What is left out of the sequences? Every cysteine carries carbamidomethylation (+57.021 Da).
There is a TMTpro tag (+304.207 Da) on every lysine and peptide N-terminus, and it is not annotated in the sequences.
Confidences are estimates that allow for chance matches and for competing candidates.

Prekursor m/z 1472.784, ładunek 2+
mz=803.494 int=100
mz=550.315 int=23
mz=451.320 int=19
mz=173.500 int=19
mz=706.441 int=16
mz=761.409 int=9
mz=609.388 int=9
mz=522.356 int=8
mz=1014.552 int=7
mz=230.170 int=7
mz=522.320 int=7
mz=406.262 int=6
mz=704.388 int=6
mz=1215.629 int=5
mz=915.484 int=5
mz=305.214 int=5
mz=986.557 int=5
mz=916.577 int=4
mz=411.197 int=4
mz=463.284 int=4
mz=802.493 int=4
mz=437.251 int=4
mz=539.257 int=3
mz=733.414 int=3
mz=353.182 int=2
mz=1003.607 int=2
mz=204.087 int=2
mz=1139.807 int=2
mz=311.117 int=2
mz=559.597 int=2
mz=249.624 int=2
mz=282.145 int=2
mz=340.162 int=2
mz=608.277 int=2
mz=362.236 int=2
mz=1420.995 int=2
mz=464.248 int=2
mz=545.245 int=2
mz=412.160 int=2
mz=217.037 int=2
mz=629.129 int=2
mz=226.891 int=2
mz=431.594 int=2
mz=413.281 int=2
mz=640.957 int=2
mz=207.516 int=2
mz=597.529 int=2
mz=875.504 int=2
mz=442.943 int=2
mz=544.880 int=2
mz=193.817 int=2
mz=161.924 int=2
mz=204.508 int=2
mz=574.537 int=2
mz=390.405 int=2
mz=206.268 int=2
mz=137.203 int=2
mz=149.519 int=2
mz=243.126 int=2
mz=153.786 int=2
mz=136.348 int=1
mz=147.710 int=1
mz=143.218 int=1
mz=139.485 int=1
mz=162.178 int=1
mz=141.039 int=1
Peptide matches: {"TGSPGGPGVGGSPGGGAAGASTSLPPSAK": "firm"}
PTMs: only the fixed ones | Elemental formula: C113[13C]14H208N32[15N]4O43 | Monoisotopic mass: 2943.5547 Da | From protein: Cytoplasmic dynein 1 light intermediate chain 1 (Dync1li1, Q9QXU8) | Location: 456-484 | Taxon: Rattus norvegicus | Precursor neutral mass: 2943.553 Da
Ions assigned: y1 = 451.320 | y2 = 522.356 | y3 = 609.388 | y4 = 706.441 | y5 = 803.494 | y6 = 916.577 | y7 = 1003.607 | b1 = 406.262 | b2 = 463.284 | b3 = 550.315 | b5 = 704.388 | b6 = 761.409 | b8 = 915.484 | b9 = 1014.552 | b12 = 1215.629 | a3 = 522.320 | a6 = 733.414 | a9 = 986.557 | internal-PPS = 282.145 | internal-PGGGA = 340.162 | internal-PPSA = 353.182 | internal-PGGGAA = 411.197 | tag ion = 305.214

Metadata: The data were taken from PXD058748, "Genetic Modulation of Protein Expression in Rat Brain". The biological material was derived from Rattus norvegicus. Conditions of this sample: material: whole brain. The enzyme used for digestion was trypsin. Data were collected with HCD fragmentation on Orbitrap Fusion.